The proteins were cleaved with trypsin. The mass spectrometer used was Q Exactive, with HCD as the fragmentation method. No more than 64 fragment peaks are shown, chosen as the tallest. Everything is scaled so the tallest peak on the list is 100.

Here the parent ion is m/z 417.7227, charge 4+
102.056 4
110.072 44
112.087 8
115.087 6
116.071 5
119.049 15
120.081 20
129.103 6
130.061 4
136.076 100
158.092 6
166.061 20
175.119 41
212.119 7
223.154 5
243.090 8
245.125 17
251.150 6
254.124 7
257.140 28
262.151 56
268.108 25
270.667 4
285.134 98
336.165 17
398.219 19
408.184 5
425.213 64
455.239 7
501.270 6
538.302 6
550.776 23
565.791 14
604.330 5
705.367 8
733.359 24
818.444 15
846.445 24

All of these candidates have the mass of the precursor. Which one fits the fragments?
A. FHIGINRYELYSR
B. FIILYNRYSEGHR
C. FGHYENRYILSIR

Answer: A
Compare the matched b and y ions: 10 for A, 1 for B and 1 for C.

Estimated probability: 0.99
Fragment ions:
- 102.056: immonium E
- 110.072: immonium H
- 112.087: immonium R-NH3
- 120.081: immonium F
- 136.076: immonium Y
- 158.092: y1-NH3
- 175.119: y1
- 223.154: internal HI-CO
- 245.125: y2-NH3
- 251.150: internal HI
- 257.140: a2
- 262.151: y2
- 285.134: b2
- 398.219: b3
- 408.184: y3-NH3
- 425.213: y3
- 455.239: b4
- 501.270: b8^2
- 538.302: y4
- 550.776: y8^2
- 565.791: b9^2